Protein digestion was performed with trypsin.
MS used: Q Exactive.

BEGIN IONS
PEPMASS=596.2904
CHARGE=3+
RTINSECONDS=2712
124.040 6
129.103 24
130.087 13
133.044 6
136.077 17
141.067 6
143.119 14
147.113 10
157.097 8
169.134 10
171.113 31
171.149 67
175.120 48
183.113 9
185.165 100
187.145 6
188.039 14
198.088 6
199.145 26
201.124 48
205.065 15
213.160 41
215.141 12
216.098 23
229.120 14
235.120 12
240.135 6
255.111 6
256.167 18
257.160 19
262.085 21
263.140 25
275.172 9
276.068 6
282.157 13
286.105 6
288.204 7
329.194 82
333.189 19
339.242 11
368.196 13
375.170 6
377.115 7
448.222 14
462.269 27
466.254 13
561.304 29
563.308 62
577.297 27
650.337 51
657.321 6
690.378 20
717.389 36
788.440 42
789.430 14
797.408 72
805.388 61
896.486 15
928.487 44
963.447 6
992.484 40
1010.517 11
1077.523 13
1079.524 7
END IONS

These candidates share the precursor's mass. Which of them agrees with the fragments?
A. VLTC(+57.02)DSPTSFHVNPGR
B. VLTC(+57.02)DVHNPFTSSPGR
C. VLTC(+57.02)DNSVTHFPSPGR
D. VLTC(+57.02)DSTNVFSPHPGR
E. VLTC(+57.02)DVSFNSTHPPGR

The answer is D. b and y ions with a match: 4 for A, 4 for B, 5 for C, 11 for D and 6 for E.

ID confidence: high, 99%
Assigned peaks: 133.044 immonium C(cam), 175.120 y1, 185.165 a2, 213.160 b2, 282.157 y5²⁺, 329.194 y3, 375.170 internal-LTC(+57.02), 377.115 internal-TC(+57.02)D, 448.222 internal-NVFS, 466.254 y4, 563.308 y5, 650.337 y6, 657.321 y12²⁺, 797.408 y7, 896.486 y8, 1010.517 y9
Likely interfering peptide: VVGM(+15.99)AGVLDSAR (2+, m/z 595.81): 199.145 b2, 256.167 b3, 333.189 y3, 561.304 y5, 717.389 y7, 992.484 y10